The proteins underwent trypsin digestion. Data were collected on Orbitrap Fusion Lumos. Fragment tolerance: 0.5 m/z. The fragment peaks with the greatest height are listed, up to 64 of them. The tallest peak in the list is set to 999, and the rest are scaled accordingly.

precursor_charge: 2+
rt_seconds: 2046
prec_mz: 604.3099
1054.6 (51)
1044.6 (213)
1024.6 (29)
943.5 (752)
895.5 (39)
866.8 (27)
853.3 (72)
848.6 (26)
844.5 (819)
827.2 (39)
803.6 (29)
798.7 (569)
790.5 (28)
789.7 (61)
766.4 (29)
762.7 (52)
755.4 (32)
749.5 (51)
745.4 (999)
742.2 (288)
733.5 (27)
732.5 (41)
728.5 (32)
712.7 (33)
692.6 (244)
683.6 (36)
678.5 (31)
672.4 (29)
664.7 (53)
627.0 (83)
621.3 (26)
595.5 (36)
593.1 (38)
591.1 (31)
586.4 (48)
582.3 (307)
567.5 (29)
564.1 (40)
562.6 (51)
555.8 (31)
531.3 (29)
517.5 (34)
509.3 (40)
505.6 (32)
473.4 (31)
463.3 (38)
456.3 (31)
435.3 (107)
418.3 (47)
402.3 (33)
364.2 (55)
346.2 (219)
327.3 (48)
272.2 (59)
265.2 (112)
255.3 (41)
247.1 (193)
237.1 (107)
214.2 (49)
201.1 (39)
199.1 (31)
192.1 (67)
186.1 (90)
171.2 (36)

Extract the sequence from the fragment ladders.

Since the precursor at m/z 604.3099 has charge 2+, its neutral mass is 1206.605 Da.

y series, read from the C-terminus, starting from water plus a proton (19.018):
y2 272.2: +253.2 = a gap that fits P + R (order open)
y3 435.3: +163.1 = Y
y4 582.3: +147.0 = F
y5 745.4: +163.1 = Y
y6 844.5: +99.1 = V
y7 943.5: +99.0 = V
y8 1044.6: +101.1 = T
What is left from the last y ion to MH+: 163.0 = Y

Take a proton (1.007) as the start and read the b series from the N-terminus:
b2 265.2: +264.2 = a gap that fits T + Y (order open)
b3 364.2: +99.0 = V
b4 463.3: +99.1 = V

Reading, N- to C-terminus: YTVVYFY[253.2 Da] (unresolved stretches are given as masses).

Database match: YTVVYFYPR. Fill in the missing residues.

- PR: calculated 253.154, observed 253.2
Peptide mass: 1206.607 Da (calculated).

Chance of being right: 0.99
Explained peaks: a2+ (237.1) | b2-H2O+ (247.1) | b2+ (265.2) | y2+ (272.2) | b3-H2O+ (346.2) | b3+ (364.2) | y3-NH3+ (418.3) | y3+ (435.3) | b4+ (463.3) | y4+ (582.3) | y5+ (745.4) | b6-H2O+ (755.4) | y6+ (844.5) | y7+ (943.5) | y8+ (1044.6)